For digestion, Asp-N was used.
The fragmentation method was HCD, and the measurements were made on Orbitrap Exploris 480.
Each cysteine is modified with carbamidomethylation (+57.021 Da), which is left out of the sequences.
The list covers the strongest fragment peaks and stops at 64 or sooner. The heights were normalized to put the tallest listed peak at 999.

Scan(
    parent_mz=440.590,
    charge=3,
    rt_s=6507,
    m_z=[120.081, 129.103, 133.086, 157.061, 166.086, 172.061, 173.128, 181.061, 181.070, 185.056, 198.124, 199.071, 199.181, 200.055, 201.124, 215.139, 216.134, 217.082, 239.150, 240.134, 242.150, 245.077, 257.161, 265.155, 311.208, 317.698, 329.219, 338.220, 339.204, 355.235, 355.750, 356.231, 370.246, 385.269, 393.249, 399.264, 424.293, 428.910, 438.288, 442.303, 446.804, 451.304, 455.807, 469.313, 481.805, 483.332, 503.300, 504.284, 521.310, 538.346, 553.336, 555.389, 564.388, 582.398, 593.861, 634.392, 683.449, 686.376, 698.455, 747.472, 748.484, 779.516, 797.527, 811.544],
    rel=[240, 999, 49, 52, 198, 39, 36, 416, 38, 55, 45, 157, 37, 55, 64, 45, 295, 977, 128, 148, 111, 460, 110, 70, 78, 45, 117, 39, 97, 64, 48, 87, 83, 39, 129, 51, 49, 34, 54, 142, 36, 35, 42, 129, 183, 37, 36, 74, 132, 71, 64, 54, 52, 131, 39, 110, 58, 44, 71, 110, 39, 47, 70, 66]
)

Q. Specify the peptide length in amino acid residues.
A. The peptide is 11 residues long.

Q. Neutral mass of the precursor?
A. 1318.748 Da; that is (m/z − 1.00728) times 3.

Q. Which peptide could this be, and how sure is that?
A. {"DELSKIIQKVF": 0.99}

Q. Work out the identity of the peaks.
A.
217.082,a2
245.077,b2
120.081,imm(F)
166.086,y1
481.805,y8^2+
442.303,internal LSKI
521.310,y4
469.313,internal IQKV
393.249,y3
329.219,internal LSK
634.392,y5
747.472,y6
356.231,internal QKV
370.246,internal IQK
311.208,internal LSK-H2O
504.284,y4-NH3
538.346,y9^2+
265.155,y2
355.235,internal IIQ
438.288,y7^2+
317.698,y5^2+
686.376,b6
593.861,y10-H2O^2+
483.332,internal KIIQ
503.300,y4-H2O

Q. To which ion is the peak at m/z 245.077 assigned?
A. At m/z 245.077 the ion is b2, which denotes the first 2 residues (DE), charge 1+.

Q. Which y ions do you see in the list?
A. y1, y2, y3, y4, y5, y6, y7, y8 and y9.

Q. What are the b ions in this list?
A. b2 and b6.